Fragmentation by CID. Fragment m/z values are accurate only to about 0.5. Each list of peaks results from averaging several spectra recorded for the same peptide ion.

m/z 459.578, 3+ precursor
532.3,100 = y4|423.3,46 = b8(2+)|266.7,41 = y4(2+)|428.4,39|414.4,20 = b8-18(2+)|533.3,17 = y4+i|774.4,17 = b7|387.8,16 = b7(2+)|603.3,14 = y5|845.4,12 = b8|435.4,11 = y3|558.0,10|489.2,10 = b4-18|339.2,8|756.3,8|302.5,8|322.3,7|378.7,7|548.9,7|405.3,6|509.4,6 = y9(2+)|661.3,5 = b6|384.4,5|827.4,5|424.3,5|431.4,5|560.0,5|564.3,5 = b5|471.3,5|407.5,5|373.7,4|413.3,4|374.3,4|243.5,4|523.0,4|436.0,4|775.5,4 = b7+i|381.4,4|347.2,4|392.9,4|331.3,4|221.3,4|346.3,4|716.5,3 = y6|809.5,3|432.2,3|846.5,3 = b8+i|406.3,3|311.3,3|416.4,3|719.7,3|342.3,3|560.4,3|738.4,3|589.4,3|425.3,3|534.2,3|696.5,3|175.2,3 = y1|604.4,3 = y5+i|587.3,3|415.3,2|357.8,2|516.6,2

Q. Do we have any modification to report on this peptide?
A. No modifications to list.

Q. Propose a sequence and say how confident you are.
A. EETFGPLAPLFR
Match probability: 99%

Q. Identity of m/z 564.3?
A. m/z 564.3 is due to b5, that is, the first 5 residues (EETFG), charge 1+.